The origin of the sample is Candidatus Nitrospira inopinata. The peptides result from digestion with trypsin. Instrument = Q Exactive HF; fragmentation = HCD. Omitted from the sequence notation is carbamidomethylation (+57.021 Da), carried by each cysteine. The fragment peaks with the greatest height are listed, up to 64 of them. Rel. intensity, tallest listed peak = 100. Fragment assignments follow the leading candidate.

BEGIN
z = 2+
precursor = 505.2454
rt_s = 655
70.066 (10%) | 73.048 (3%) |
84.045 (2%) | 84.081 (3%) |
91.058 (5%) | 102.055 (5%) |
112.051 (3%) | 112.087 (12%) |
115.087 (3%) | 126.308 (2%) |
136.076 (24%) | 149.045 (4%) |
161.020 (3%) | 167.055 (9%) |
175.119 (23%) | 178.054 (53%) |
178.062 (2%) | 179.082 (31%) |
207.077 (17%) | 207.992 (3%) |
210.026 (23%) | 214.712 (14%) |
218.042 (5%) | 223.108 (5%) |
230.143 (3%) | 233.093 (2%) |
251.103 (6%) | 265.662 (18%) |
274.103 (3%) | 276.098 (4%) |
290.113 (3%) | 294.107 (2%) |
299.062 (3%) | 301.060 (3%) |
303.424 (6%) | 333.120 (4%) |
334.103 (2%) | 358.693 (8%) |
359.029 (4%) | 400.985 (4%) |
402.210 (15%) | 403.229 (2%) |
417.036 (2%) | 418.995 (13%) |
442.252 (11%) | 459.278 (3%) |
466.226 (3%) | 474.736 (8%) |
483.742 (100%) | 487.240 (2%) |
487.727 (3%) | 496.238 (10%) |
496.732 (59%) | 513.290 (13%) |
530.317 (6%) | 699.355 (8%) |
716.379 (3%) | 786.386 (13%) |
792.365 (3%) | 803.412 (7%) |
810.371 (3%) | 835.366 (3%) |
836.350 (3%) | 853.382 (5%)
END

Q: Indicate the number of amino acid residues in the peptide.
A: 9 residues long.

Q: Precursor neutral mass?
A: By the relation M = (m/z − 1.00728) × 2, M is 1008.476 Da.

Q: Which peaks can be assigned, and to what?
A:
84.05 immonium E-H2O
102.06 immonium E
112.09 immonium R-NH3
136.08 immonium Y
175.12 y1
179.08 a1
207.08 b1
230.14 y4++
265.66 y5++
274.10 int(SGE)
276.10 b2-H2O
294.11 b2
333.12 b3-H2O
358.69 y7++
402.21 y8++
442.25 y4-NH3
459.28 y4
496.24 p-H2O++
496.73 p-NH3++
513.29 y5-NH3
530.32 y5
699.36 y7-NH3
716.38 y7
786.39 y8-NH3
803.41 y8
835.37 b8

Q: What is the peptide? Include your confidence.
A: [Carbamyl]-YSGEAGARR
P(correct): 90%
Other possibilities: none

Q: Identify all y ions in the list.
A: y1, y4, y5, y7 and y8.

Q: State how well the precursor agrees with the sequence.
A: Since the calculated m/z is 505.2441, the error works out to +2.5 ppm.

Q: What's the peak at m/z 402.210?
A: The peak at m/z 402.210 belongs to y8++, i.e. the last 8 residues (SGEAGARR), charge 2+.